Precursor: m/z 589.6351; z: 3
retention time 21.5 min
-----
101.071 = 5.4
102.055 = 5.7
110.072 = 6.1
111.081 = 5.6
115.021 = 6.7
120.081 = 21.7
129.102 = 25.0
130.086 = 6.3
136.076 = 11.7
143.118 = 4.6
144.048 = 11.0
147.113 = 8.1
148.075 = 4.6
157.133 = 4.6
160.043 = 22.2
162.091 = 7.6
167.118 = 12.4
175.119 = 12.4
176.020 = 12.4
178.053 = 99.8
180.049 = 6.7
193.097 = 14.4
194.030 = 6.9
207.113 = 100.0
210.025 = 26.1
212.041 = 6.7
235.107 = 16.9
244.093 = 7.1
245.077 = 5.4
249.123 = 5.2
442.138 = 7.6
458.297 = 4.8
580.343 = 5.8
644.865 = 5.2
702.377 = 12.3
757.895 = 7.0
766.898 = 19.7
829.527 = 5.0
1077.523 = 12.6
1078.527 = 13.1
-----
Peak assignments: a2 (207.113) | y1-H2O (129.102) | Imm-F (120.081) | y13++ (766.898) | b2 (235.107) | y12++ (702.377) | y1 (147.113) | y13-H2O++ (757.895) | y1-NH3 (130.086) | y10++ (580.343) | Imm-E (102.055) | Imm-Q (101.071) | y11++ (644.865) | y7 (829.527) | y4 (458.297)
Peptide: SFEDETTQSKRPITK
Conf.: high, 99%
Elemental formula: C75H123N21O28
Explained intensity: 43%

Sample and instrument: The origin of the sample is Macrostomum lignano. Sample conditions: strain: DV1; material: adhesive footprints. Digestion enzyme: trypsin. For these measurements the instrument was Q Exactive and fragmentation was done by HCD.